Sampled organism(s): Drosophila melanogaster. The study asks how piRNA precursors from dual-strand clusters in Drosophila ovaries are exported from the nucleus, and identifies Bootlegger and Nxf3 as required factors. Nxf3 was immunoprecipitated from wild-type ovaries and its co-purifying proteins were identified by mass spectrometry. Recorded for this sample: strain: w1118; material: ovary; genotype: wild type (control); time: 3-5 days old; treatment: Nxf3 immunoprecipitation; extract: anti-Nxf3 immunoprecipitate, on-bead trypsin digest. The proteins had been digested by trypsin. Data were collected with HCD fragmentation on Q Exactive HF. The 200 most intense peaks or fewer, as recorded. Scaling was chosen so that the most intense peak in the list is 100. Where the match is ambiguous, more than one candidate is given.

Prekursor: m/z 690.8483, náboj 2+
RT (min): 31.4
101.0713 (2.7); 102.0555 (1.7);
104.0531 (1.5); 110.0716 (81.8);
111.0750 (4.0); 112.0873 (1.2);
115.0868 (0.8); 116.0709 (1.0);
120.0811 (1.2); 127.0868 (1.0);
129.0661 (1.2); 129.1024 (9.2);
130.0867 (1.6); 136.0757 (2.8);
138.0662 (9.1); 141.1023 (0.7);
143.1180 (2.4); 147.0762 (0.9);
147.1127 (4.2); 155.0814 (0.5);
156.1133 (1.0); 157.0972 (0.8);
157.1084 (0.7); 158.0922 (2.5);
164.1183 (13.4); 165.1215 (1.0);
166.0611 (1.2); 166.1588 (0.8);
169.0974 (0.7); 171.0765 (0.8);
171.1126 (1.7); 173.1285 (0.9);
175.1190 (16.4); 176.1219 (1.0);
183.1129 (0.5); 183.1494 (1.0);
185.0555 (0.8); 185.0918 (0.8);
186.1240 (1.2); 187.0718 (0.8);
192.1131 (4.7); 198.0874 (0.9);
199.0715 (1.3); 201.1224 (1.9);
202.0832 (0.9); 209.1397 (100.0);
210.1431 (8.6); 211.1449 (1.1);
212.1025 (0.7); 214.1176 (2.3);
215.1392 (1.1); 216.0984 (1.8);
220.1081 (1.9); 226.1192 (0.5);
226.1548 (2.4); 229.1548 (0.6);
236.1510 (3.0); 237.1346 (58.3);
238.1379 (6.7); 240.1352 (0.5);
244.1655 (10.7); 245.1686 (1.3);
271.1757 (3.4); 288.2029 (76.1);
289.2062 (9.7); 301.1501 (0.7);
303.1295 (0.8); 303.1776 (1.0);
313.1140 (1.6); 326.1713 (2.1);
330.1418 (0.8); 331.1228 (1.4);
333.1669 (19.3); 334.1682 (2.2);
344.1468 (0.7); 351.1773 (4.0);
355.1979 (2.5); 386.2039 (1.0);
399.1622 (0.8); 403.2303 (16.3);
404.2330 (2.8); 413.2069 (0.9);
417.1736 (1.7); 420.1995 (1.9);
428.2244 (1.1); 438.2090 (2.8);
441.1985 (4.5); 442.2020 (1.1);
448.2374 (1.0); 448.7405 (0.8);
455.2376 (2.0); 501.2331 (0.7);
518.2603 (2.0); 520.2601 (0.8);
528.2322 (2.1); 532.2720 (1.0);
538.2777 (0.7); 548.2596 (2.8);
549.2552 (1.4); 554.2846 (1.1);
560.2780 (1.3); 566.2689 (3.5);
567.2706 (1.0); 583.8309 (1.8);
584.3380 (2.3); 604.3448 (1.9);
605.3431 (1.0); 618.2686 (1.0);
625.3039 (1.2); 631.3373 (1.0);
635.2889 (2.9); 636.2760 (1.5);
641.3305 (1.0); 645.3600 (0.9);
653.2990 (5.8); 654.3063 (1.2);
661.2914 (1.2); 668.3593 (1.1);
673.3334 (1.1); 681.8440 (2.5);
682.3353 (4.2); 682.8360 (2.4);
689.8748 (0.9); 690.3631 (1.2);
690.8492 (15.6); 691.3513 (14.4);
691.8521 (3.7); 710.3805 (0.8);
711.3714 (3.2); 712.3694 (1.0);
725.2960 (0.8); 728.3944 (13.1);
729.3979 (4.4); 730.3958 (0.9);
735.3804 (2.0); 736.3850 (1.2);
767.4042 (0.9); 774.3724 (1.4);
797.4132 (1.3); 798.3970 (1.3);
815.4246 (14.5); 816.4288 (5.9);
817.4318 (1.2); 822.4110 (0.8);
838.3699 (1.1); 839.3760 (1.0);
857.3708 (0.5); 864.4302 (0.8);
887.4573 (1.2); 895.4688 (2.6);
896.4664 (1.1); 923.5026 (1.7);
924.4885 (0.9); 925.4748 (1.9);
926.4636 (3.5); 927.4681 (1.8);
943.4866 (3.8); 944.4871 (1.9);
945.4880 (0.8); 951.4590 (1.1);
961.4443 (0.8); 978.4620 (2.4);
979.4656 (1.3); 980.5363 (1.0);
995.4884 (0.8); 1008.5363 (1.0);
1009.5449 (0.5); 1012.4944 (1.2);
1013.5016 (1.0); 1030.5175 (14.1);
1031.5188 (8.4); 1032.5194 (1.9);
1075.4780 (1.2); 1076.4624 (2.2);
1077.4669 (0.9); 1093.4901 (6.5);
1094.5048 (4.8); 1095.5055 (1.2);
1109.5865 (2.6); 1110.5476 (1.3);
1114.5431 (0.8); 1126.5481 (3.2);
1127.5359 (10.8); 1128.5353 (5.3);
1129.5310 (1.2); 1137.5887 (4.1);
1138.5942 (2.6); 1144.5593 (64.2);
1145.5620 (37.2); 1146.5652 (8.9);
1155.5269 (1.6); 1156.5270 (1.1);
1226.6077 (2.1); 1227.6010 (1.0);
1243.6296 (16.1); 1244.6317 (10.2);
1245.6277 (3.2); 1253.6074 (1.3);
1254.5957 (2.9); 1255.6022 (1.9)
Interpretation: HVNSQSPLDDLR
Posterior probability: 99%
Next best: none found
Modified residues: none | Calculated mass: 1379.6793 Da | Error: +2.0 ppm | Matched intensity: 81% | Cleavages seen: 11 of 11 | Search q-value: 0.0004 | From protein: LD14924p (Nxf3, Q8IQK4) | Taxon: Drosophila melanogaster | Observed mass: 1379.682 Da | Order not fixed by the main ion series: none
Assignments:
175.1190 → y1
288.2029 → y2
403.2303 → y3
518.2603 → y4
631.3373 → y5
728.3944 → y6
815.4246 → y7
943.4866 → y8
1030.5175 → y9
1144.5593 → y10
1243.6296 → y11
237.1346 → b2
351.1773 → b3
438.2090 → b4
566.2689 → b5
653.2990 → b6
978.4620 → b9
1093.4901 → b10
157.1084 → y1-H2O
158.0922 → y1-NH3
271.1757 → y2-NH3
386.2039 → y3-NH3
501.2331 → y4-NH3
710.3805 → y6-H2O
711.3714 → y6-NH3
797.4132 → y7-H2O
798.3970 → y7-NH3
925.4748 → y8-H2O
926.4636 → y8-NH3
1126.5481 → y10-H2O
1127.5359 → y10-NH3
1226.6077 → y11-NH3
333.1669 → b3-H2O
420.1995 → b4-H2O
548.2596 → b5-H2O
635.2889 → b6-H2O
636.2760 → b6-NH3
961.4443 → b9-NH3
1075.4780 → b10-H2O
1076.4624 → b10-NH3
209.1397 → a2
625.3039 → a6
681.8440 → prec-H2O++
682.3353 → prec-NH3++
690.8492 → prec++
157.0972 → int. SP-CO
183.1494 → int. PL-CO
185.0918 → int. SP
186.1240 → int. VN-CO
198.0874 → int. SQ-H2O
202.0832 → int. NS
211.1449 → int. PL
214.1176 → int. VN
216.0984 → int. SQ
301.1501 → int. VNS
303.1295 → int. SQS
326.1713 → int. PLD
330.1418 → int. NSQ
344.1468 → int. LDD
417.1736 → int. NSQS
441.1985 → int. PLDD
554.2846 → int. PLDDL
101.0713 → Q immonium
110.0716 → H immonium
112.0873 → R-NH3 immonium
111.0750 → H immonium 13C
176.1219 → y1 13C
210.1431 → a2 13C
238.1379 → b2 13C
289.2062 → y2 13C
334.1682 → b3-H2O 13C
404.2330 → y3 13C
442.2020 → int. PLDD 13C
567.2706 → b5 13C
654.3063 → b6 13C
682.8360 → prec-NH3++ 13C
691.3513 → prec++ 13C
691.8521 → prec++ 13C2
712.3694 → y6-NH3 13C
729.3979 → y6 13C
730.3958 → y6 13C2
816.4288 → y7 13C
817.4318 → y7 13C2
927.4681 → y8-NH3 13C
944.4871 → y8 13C
945.4880 → y8 13C2
979.4656 → b9 13C
1031.5188 → y9 13C
1032.5194 → y9 13C2
1077.4669 → b10-NH3 13C
1128.5353 → y10-NH3 13C
1129.5310 → y10-NH3 13C2
1145.5620 → y10 13C
1146.5652 → y10 13C2
1227.6010 → y11-NH3 13C
1244.6317 → y11 13C
1245.6277 → y11 13C2